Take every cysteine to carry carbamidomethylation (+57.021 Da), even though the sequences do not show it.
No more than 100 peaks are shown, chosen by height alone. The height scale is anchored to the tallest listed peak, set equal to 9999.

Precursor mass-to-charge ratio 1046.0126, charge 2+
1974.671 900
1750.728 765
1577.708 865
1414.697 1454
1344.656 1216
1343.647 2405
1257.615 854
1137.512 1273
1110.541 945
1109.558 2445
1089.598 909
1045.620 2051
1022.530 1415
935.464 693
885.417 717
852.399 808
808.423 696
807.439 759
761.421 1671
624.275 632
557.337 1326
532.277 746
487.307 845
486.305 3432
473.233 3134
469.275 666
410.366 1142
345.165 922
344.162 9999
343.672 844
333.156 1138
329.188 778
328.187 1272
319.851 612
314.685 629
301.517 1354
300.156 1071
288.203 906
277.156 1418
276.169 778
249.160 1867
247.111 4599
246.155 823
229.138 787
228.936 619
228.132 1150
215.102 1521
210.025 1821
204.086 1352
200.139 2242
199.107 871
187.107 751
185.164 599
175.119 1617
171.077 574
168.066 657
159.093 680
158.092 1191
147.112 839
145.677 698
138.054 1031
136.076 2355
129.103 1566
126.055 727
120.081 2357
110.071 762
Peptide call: DVIADYASFSSQSYAPLTR
Probability: 90%
Mods: none; Mass error: +7.2 ppm; Share of listed intensity explained: 32%; Backbone bonds with an ion: 11 of 18; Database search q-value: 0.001; From protein: Cilia- and flagella-associated protein 91 (DPMN_076277, A0A9D3YIG9); Protein positions: 241-259; Measured neutral mass: 2090.011 Da
Annotation: 486.305 y4, 1109.558 y10, 1343.647 y12, 120.081 immonium F, 136.076 immonium Y, 175.119 y1, 215.102 b2, 1414.697 y13, 1022.530 y9, 557.337 y5, 328.187 b3, 1344.656 y12+i, 158.092 y1-NH3, 300.156 internal-IAD, 487.307 y4+i, 276.169 y2, 807.439 y7, 187.107 a2, 469.275 y4-NH3

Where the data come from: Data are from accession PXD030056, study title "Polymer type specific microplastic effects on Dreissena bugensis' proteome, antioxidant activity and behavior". Species: Dreissena rostriformis bugensis. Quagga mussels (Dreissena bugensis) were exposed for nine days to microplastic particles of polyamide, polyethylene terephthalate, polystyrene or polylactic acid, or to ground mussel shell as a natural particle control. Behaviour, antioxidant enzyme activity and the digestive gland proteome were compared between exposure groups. Sample details: material: digestive gland. Protease for the digest: trypsin. The mass spectrometer used for acquisition was Q Exactive HF-X.